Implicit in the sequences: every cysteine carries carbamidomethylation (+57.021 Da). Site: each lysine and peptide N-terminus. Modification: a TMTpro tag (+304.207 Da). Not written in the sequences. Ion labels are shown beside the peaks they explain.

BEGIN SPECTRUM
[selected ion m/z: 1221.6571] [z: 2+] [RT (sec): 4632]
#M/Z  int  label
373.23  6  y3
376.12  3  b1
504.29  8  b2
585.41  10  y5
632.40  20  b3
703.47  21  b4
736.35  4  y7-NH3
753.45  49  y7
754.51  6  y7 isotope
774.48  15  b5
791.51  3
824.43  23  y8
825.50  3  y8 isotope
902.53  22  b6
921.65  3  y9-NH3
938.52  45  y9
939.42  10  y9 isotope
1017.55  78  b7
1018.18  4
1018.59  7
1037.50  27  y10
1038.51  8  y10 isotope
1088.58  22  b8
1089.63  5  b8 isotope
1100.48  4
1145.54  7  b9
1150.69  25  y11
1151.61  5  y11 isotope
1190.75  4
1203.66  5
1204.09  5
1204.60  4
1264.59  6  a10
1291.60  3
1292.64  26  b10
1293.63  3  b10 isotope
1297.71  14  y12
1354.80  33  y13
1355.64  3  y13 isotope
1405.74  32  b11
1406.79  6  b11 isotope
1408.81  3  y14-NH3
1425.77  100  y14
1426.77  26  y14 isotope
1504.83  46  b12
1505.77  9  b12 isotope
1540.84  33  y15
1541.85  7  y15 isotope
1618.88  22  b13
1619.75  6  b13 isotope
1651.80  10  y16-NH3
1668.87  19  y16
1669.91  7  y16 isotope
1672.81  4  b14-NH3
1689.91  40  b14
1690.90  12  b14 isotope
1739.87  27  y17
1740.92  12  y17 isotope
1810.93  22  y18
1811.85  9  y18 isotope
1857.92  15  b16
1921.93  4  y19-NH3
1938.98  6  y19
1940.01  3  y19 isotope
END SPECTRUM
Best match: AQQAAQDAGFLVNAPAPDVVR (secure, 99%)
Precursor mass error: +0.4 ppm | Explained intensity: 96% | Bond coverage: 16 of 20 | Observed mass: 2441.300 Da

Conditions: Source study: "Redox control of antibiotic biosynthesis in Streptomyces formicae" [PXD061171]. The sample was obtained from Streptomyces formicae. The sample: material: whole-cell biomass; medium: SFM agar; time: 5 days growth. Digestion: trypsin. For these measurements the instrument was Orbitrap Eclipse and fragmentation was done by CID. The fragment scans are low resolution (about ±0.5 m/z).